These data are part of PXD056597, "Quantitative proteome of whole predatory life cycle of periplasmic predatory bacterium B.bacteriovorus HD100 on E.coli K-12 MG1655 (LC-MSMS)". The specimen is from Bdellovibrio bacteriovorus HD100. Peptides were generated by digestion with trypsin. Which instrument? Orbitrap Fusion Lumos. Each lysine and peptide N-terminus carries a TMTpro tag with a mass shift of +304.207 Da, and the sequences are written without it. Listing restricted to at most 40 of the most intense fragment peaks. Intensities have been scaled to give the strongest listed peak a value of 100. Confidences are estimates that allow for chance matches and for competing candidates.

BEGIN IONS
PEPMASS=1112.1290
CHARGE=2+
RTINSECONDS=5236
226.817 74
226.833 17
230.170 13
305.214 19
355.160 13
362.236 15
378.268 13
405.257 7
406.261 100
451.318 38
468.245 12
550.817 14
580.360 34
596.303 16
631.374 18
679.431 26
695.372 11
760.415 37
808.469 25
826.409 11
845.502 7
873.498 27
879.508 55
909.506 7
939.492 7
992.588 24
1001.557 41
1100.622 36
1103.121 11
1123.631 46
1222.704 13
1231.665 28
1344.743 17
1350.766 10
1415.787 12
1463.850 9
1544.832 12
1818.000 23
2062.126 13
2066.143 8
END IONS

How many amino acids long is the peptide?
Peptide length = 14 residues.

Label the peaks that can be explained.
305.214,cleaved tag
355.160,internal PQE
378.268,a1
406.261,b1
451.318,y1
468.245,internal PQEL
580.360,y2
596.303,internal PQELQ
631.374,b3
679.431,y3
695.372,internal PQELQV
760.415,b4
808.469,y4
845.502,a5
873.498,b5
879.508,y5
909.506,y13++
992.588,y6
1001.557,b6
1100.622,b7
1103.121,parent-H2O++
1123.631,y7
1222.704,y8
1231.665,b8
1344.743,b9
1350.766,y9
1415.787,b10
1463.850,y10
1544.832,b11
1818.000,y13

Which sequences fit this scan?
TPQELQVMIAEVEK, probability 99%

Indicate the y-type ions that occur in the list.
y1, y2, y3, y4, y5, y6, y7, y8, y9, y10 and y13.